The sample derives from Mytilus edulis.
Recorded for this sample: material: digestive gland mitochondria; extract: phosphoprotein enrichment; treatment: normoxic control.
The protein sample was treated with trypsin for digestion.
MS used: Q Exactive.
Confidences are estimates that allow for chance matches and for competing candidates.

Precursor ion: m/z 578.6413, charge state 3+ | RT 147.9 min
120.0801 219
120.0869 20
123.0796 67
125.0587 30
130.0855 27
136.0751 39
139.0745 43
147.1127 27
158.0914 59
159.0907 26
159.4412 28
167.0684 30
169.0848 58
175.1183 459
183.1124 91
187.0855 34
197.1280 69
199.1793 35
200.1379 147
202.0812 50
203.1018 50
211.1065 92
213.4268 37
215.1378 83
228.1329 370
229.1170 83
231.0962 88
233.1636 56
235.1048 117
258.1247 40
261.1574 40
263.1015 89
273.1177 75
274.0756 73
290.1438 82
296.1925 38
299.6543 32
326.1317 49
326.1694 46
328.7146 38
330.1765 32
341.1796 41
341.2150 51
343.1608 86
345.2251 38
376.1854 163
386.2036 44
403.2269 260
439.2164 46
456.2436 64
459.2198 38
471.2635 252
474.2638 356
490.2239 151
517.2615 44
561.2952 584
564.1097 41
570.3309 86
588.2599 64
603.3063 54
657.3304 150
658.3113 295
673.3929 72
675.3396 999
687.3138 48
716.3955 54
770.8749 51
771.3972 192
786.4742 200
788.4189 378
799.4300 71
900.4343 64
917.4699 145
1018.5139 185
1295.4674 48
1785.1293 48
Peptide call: LNIDFLTELNSALDR
Confidence in the match: 99%
Molecular formula: C76H124N20O26
Precursor mass error: +1.4 ppm
Bonds covered: 13 of 14
Precursor neutral mass: 1732.902 Da
Order not fixed by the main ion series: L1-N2
What each peak is: immonium F at 120.0801; y1-NH3 at 158.0914; y1 at 175.1183; int LT-H2O at 197.1280; a2 at 200.1379; int NS at 202.0812; int TE-CO at 203.1018; b2-NH3 at 211.1065; int LT at 215.1378; b2 at 228.1329; int ID at 229.1170; int TE at 231.0962; int FL-CO at 233.1636; int DF-CO at 235.1048; int FL at 261.1574; int DF at 263.1015; y2-NH3 at 273.1177; y2 at 290.1438; b3 at 341.2150; int NID at 343.1608; int IDF at 376.1854; y3-NH3 at 386.2036; y3 at 403.2269; b4-NH3 at 439.2164; b4 at 456.2436; y4 at 474.2638; int NIDF at 490.2239; y5 at 561.2952; b5 at 603.3063; y6-H2O at 657.3304; y6-NH3 at 658.3113; y6 at 675.3396; b6 at 716.3955; y7-NH3 at 771.3972; y7 at 788.4189; b7-H2O at 799.4300; y8-NH3 at 900.4343; y8 at 917.4699; y9 at 1018.5139